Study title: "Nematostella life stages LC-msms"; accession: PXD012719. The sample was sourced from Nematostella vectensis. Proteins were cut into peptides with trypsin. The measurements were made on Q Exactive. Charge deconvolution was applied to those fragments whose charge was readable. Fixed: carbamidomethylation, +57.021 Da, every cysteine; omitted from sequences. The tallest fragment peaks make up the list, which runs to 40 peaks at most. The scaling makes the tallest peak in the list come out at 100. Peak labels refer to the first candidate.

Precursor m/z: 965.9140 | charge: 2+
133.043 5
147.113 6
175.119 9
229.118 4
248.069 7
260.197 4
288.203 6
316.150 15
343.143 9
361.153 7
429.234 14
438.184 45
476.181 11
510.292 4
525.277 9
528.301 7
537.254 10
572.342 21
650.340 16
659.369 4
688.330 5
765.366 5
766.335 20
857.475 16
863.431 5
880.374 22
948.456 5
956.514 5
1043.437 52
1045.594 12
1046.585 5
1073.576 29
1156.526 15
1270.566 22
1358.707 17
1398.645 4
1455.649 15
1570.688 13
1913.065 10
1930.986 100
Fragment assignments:
m/z 175.12: y1
m/z 288.20: y2
m/z 766.34: y6
m/z 880.37: y7
m/z 1043.44: y8
m/z 1156.53: y9
m/z 1270.57: y10
m/z 1455.65: y12
m/z 1570.69: y13
m/z 248.07: b2
m/z 361.15: b3
m/z 476.18: b4
m/z 343.14: b3-H2O
m/z 133.04: a1
m/z 316.15: int SLD
Peptide call: CSLDGQNIYNGCCTLR (99%)
Modifications: only the fixed ones | Elemental formula: C76H123N25O28S3 | Calculated monoisotopic mass: 1929.8132 Da | Precursor mass error: +0.2 ppm | Bond coverage: 10 of 15 | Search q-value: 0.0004 | Protein: RRM domain-containing protein (NEMVEDRAFT_v1g96464, A7RXA3) | Protein positions: 179-194 | Protein's organism: Nematostella vectensis | Observed mass: 1929.813 Da